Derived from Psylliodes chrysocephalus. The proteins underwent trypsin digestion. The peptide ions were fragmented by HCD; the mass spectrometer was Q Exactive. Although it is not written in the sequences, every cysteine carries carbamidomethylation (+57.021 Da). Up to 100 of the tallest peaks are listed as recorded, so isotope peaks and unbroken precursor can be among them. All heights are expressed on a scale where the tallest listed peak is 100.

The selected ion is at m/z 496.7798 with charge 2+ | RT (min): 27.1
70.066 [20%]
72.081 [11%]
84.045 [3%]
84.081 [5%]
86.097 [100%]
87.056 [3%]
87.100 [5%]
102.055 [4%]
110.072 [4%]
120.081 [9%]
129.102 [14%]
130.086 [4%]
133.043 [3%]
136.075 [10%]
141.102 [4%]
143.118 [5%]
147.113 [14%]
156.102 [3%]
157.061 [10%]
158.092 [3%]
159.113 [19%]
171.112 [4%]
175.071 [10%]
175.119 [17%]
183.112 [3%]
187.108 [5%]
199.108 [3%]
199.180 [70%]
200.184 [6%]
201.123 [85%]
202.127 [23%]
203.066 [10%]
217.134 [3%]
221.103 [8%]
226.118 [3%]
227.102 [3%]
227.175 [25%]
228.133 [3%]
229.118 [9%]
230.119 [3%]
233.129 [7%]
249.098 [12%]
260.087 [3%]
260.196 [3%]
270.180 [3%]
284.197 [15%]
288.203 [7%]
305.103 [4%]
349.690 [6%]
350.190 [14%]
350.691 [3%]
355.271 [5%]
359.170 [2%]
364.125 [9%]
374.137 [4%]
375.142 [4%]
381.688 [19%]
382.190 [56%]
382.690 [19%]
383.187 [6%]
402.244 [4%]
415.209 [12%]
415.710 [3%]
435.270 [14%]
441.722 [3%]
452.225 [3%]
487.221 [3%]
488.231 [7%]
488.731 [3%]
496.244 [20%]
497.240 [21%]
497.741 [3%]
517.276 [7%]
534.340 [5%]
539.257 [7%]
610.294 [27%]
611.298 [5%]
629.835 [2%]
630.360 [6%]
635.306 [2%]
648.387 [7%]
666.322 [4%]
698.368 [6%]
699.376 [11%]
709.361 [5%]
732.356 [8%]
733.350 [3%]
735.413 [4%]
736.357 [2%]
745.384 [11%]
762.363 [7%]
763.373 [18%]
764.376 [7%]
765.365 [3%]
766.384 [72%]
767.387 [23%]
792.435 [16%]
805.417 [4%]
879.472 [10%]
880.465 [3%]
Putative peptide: ILGVASNYR (prob. 99%)
Calculated mass: 991.5451 Da
Mass error: -0.0 ppm
Intensity explained: 38%
Cleavages seen: 7 of 8
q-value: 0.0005
Protein: Fumarylacetoacetase-like C-terminal domain-containing protein (PSYICH_LOCUS242, A0A9P0CI36)
Protein positions: 93-101
Residues whose order the peaks leave open: N7-Y8
Assignments:
imm L/I	86.097
y7	766.384
a2	199.180
y5	610.294
b2	227.175
y7 M+1	767.387
y1	175.119
b3	284.197
imm V	72.081
imm Y	136.075
y8	879.472
y4	539.257
a2 M+1	200.184
y6	709.361
y5 M+1	611.298
imm L/I M+1	87.100
internal LGV	270.180
internal GVA	228.133
y1-NH3	158.092
imm N	87.056
y3	452.225
Likely co-fragmented peptide: SDGSNVFLR, 2+, precursor 497.75. Ions: b2 203.066, b3 260.087, y2 288.203, y3 435.270, y4 534.340, y6 735.413, y7 792.435